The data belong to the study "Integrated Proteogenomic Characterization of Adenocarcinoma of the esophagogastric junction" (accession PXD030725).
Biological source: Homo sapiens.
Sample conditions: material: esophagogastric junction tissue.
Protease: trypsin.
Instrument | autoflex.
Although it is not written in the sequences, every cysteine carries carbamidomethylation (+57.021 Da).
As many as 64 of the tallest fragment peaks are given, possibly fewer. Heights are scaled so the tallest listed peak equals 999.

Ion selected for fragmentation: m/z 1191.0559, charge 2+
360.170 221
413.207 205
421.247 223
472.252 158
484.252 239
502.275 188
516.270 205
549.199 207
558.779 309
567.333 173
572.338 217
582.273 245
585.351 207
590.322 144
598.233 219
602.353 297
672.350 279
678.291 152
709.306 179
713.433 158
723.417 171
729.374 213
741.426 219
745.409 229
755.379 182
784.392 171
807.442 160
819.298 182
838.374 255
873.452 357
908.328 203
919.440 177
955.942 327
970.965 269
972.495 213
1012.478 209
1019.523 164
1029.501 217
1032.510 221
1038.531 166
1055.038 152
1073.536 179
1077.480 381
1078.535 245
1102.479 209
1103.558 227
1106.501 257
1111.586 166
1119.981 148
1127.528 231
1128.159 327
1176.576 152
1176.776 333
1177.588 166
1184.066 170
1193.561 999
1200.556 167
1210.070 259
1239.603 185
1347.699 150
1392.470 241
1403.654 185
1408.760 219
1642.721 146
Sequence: TAWILGVCAGFQPDAMCNIEK - fairly high, 90%
Chemical formula: C104H161N27O31S3
Calculated mass: 2380.1014 Da
Mass error: -1.7 ppm
Bond coverage: 7 of 20
Source protein: Tripartite motif-containing protein 5 (TRIM5, Q9C035)
Taxon: Homo sapiens
Fragment matches:
ion	m/z
b4	472.25
b5-H2O	567.33
b5	585.35
a7	713.43
b7-H2O	723.42
b7	741.43
b9	972.50
b10	1029.50
y9	1077.48
b11	1176.58
b11 isotope	1177.59